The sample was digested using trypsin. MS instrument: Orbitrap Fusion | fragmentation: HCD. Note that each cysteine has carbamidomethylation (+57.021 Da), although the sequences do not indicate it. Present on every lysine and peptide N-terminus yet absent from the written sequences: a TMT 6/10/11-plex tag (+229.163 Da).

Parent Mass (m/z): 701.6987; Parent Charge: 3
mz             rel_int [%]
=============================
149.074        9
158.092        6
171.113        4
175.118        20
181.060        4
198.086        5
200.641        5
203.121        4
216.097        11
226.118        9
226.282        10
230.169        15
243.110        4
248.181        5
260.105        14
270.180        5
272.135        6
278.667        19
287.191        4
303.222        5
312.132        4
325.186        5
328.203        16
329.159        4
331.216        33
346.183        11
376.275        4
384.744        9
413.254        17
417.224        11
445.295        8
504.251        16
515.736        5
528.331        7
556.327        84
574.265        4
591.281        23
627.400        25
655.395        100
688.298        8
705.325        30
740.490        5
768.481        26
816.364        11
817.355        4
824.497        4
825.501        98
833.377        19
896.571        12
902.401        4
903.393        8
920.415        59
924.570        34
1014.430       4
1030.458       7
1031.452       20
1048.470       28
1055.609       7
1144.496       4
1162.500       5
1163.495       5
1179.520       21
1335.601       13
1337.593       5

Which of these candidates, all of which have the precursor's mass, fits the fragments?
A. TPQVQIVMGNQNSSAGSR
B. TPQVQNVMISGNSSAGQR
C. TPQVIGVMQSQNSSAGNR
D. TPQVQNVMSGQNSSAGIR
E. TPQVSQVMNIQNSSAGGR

Best fit: C

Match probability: 99%
Ion assignments: b4 at 655.395; b6 at 825.501; b3 at 556.327; y9 at 920.415; b7 at 924.570; b1 at 331.216; y7 at 705.325; y10 at 1048.470; b5 at 768.481; a4 at 627.400; y6 at 591.281; y11 at 1179.520; y1 at 175.118; y10-NH3 at 1031.452; y8 at 833.377; y5 at 504.251; intact tag at 230.169; int(MQ) at 260.105; y13 at 1335.601; a7 at 896.571; y3 at 346.183; y4 at 417.224; y8-NH3 at 816.364; int(QS) at 216.097; int(PQ) at 226.118; y7-NH3 at 688.298; y9-NH3 at 903.393; b8 at 1055.609; y10-H2O at 1030.458; a3 at 528.331; y1-NH3 at 158.092; y2-NH3 at 272.135; a1 at 303.222; int(VIG) at 270.180; y10-H2O 2+ at 515.736; int(QS-H2O) at 198.086; int(PQV) at 325.186; a5 at 740.490; y9-H2O at 902.401; int(IG) at 171.113; int(QN) at 243.110; y3-NH3 at 329.159